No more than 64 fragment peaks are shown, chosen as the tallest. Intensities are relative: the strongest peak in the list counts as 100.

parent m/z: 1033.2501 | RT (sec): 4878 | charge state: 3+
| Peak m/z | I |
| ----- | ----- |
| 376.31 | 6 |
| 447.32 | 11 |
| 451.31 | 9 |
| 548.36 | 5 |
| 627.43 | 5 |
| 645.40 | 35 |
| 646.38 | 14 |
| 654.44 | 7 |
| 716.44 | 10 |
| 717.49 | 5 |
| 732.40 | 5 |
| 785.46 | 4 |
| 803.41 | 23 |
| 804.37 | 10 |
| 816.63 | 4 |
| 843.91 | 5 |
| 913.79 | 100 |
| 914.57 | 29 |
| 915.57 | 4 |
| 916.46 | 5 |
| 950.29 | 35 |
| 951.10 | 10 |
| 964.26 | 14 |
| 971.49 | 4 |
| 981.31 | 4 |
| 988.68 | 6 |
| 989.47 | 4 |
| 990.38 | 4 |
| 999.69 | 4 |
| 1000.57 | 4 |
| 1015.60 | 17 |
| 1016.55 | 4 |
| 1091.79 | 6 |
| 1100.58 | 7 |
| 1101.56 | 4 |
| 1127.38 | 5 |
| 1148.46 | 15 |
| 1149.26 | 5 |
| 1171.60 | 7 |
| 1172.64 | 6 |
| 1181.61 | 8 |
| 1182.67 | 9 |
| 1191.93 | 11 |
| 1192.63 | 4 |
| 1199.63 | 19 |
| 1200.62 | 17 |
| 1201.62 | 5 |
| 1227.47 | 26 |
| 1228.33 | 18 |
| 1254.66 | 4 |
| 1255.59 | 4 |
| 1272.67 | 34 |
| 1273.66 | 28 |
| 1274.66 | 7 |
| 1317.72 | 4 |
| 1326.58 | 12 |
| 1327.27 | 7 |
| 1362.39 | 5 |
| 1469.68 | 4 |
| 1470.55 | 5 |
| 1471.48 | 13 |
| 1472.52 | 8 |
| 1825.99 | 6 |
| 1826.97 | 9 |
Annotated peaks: 451.31 -> y1 +K(+304.21) | 548.36 -> y2 +P | 645.40 -> y3 +P | 716.44 -> y4 +A | 916.46 -> y6 +AE | 1199.63 -> y9 +PGE | 816.63 -> y10(2+) +K(+304.21) | 1825.99 -> y12 +PP | 913.79 -> y12(2+) | 964.26 -> y13(2+) +T | 999.69 -> y14(2+) +A | 1148.46 -> y17(2+) +PAE | 1326.58 -> y21(2+) | 376.31 -> b1 +(+304.21)-A | 447.32 -> b2 +A | 732.40 -> b5 +PST | 803.41 -> b6 +A | 971.49 -> b8 +PA | 1100.58 -> b9 +E | 1171.60 -> b10 +A | 1272.67 -> b11 +T | 950.29 -> b14(2+) +PPK(+304.21) | 1091.79 -> b17(2+) +PGE | 1127.38 -> b18(2+) +A | 1191.93 -> b19(2+) +E | 1227.47 -> b20(2+) +A | 627.43 -> y3-H2O | 1181.61 -> y9-H2O | 785.46 -> b6-H2O | 1254.66 -> b11-H2O | 1182.67 -> b19-H2O(2+) or y9-NH3 | 646.38 -> y3 M+1 | 717.49 -> y4 M+1 | 804.37 -> b6 M+1 | 1101.56 -> b9 M+1 | 1172.64 -> b10 M+1 | 1200.62 -> y9 M+1 | 1255.59 -> b11-H2O M+1 | 1273.66 -> b11 M+1 | 1826.97 -> y12 M+1
ID: (+304.21)-AAPSTAPAEATPPK(+304.21)PGEAEAPPK(+304.21) (almost certain, 99%)
PTMs: a TMTpro tag on the N-terminus, a TMTpro tag on K14 and a TMTpro tag on K23; Molecular formula: C120[13C]21H228N28[15N]6O42; Explained intensity: 75%; Bond coverage: 16 of 22; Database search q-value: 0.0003; Protein match: BAG family molecular chaperone regulator 3 (BAG3, O95817); Location: 396-418; Species: Homo sapiens; Measured neutral mass: 3096.728 Da

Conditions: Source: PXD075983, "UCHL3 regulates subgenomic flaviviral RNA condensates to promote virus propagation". The sample was taken from Homo sapiens. Biotin-labelled proteins captured on streptavidin magnetic beads, eluted by boiling, digested, TMT labelled, peptides fractionated; LC-MS/MS on Q Exactive Orbitrap. Digestion of the proteins employed trypsin. For these measurements the instrument was Q Exactive HF and fragmentation was done by CID. Fragment masses are of low resolution, good to about 0.5 m/z.